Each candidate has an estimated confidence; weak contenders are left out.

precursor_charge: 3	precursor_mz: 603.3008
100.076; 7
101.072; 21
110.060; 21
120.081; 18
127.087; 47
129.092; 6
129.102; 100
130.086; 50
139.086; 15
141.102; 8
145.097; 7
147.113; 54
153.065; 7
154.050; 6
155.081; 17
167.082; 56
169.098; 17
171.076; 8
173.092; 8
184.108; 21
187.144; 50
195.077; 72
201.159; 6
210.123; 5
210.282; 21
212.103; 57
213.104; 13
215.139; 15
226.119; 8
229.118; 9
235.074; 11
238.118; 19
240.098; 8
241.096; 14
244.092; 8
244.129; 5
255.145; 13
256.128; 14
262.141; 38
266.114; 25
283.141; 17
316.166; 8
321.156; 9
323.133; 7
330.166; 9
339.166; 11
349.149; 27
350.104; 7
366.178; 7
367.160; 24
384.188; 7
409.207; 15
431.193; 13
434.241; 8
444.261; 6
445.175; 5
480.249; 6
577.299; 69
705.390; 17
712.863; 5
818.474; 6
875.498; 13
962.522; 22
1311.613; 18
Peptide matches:
  (+26)-QGATLDSM(ox)SGLKPAFDK (85%)
PTMs: an acetaldehyde adduct on the N-terminus and oxidation on M8 | Precursor error: -0.9 ppm | Share of listed intensity explained: 75% | From protein: Acetyl-CoA acetyltransferase (phaA, P14611) | Taxon: Cupriavidus necator | Order taken from the database: D6-M8
Peak identities: 101.072 [imm Q] | 120.081 [imm F] | 127.087 [a(1)] | 129.102 [y(1)-H2O] | 130.086 [y(1)-NH3] | 141.102 [int PA-CO] | 145.097 [int AT-CO] | 147.113 [y(1)] | 155.081 [b(1)] | 169.098 [int PA] | 173.092 [int AT] | 184.108 [a(2)] | 187.144 [int TL-CO] | 195.077 [b(2)-NH3] | 212.103 [b(2)] | 215.139 [int TL] | 229.118 [int LD] | 235.074 [int SM(ox)] | 244.129 [y(2)-H2O] | 255.145 [a(3)] | 262.141 [y(2)] | 266.114 [b(3)-NH3] | 283.141 [b(3)] | 316.166 [int PAF] | 330.166 [int TLD] | 350.104 [int DSM(ox)] | 366.178 [b(4)-H2O] | 367.160 [b(4)-NH3] | 384.188 [b(4)] | 409.207 [y(3)] | 431.193 [int PAFD] | 444.261 [int KPAF] | 480.249 [y(4)] | 577.299 [y(5)] | 705.390 [y(6)] | 712.863 [y(13)++] | 818.474 [y(7)] | 875.498 [y(8)] | 962.522 [y(9)] | 1311.613 [y(12)]

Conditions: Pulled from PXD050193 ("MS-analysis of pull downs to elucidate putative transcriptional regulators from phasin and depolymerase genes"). In terms of species, the sample is from Cupriavidus necator H16. Experimental condition: strain: Re2058/pCB113 (derived from H16); material: promoter pull-down eluate from crude protein extract; medium: mineral salts medium with canola oil and urea; treatment: promoter DNA pull-down. Enzyme: trypsin. The instrument in this experiment was Q Exactive HF. The software merged each recognised isotope cluster into one peak at charge 1.